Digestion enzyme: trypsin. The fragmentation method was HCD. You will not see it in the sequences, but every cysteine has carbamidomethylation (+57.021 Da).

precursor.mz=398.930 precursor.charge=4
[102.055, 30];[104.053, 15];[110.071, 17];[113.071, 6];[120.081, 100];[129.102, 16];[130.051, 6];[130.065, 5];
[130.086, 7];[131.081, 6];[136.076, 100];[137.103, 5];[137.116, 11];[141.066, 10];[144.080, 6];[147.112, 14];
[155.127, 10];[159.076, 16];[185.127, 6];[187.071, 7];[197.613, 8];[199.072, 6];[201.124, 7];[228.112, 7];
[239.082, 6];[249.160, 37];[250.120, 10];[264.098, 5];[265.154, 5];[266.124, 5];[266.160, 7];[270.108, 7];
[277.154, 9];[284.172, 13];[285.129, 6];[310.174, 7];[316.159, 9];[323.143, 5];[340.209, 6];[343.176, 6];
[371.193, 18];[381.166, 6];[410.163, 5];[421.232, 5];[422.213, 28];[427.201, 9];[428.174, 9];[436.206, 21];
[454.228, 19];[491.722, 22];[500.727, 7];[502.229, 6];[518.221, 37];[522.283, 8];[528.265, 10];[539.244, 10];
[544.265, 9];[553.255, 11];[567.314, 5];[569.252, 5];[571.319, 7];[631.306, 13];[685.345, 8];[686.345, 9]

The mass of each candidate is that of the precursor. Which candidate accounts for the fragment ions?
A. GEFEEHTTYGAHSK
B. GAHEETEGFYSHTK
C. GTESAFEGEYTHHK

Answer: C

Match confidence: very high, 99%
Assignments: 102.055 E immonium | 110.071 H immonium | 120.081 F immonium | 129.102 y1-H2O | 130.086 y1-NH3 | 131.081 a2 | 136.076 Y immonium | 141.066 b2-H2O | 147.112 y1 | 159.076 b2 | 187.071 int(EG) | 266.160 y2-H2O | 270.108 b3-H2O | 284.172 y2 | 343.176 y5++ | 421.232 y3 | 427.201 y7-H2O++ | 428.174 b5-H2O | 436.206 y7++ | 491.722 y8-H2O++ | 500.727 y8++ | 522.283 y4 | 685.345 y5